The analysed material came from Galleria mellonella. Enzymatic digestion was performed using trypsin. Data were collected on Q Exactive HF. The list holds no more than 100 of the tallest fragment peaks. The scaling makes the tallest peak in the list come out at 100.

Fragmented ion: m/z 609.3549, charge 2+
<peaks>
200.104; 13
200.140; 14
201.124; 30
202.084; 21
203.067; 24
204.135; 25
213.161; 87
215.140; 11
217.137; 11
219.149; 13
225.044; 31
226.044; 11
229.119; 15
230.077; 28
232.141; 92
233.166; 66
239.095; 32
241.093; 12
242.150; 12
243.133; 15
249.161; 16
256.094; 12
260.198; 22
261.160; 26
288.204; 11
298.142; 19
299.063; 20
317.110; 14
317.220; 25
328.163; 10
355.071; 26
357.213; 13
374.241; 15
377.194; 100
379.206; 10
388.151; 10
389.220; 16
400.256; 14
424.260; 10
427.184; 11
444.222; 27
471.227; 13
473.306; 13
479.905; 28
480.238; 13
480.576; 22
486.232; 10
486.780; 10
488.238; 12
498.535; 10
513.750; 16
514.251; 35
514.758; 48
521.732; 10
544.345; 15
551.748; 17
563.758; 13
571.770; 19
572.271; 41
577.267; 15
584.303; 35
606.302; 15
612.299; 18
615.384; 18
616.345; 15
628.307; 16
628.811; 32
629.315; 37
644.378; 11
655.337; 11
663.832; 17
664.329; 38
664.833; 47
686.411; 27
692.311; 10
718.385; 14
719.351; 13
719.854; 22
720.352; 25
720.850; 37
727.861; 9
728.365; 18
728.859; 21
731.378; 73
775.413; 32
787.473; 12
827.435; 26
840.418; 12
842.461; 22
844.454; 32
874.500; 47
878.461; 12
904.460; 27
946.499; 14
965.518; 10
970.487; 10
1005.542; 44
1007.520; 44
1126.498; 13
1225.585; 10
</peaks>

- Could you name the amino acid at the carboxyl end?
  K, lysine.

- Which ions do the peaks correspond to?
  - 260.198: y2+
- 374.241: y3+
- 473.306: y4+
- 544.345: y5+
- 615.384: y6+
- 686.411: y7+
- 787.473: y8+
- 874.500: y9+
- 1005.542: y10+
- 213.161: b2+
- 844.454: b9+
- 357.213: y3-NH3+

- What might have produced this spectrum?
  VIMSTAAAVNLK
Conf.: secure

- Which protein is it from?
  Aldehyde dehydrogenase X, mitochondrial-like (LOC113512477, A0A6J1WLD3), residues 239 to 250.

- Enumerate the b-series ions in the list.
  b2 and b9.

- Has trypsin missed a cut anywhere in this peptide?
  No missed sites.

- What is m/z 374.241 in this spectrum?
  That peak, m/z 374.241, is y3+: the last 3 residues (NLK), charge 1+.